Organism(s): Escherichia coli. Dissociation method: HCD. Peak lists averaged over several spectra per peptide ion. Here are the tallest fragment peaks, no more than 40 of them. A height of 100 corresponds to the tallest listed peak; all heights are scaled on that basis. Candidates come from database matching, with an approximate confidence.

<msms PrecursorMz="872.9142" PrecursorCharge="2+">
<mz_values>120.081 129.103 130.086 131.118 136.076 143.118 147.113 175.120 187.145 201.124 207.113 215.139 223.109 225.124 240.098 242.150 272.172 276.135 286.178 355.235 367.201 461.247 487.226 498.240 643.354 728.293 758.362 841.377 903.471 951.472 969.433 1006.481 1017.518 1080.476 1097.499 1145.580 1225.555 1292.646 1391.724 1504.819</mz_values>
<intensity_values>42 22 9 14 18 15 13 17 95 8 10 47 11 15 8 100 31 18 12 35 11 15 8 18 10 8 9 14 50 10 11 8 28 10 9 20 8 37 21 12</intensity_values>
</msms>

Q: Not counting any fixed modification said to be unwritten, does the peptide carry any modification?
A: Yes, list formylation on S10.

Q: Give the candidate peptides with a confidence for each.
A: {"TIASFQQQLS[+27.9949]DMGYK": 0.99}

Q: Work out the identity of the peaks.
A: 147.11 [y_1] | 367.20 [y_3] | 498.24 [y_4] | 728.29 [y_6] | 841.38 [y_7] | 969.43 [y_8] | 1097.50 [y_9] | 1225.56 [y_10] | 215.14 [b_2] | 286.18 [b_3] | 129.10 [y_1-H2O] | 130.09 [y_1-NH3] | 1080.48 [y_9-NH3] | 187.15 [a_2] | 242.15 [internal-QL] | 276.14 [internal-FQ] | 120.08 [F immonium] | 136.08 [Y immonium]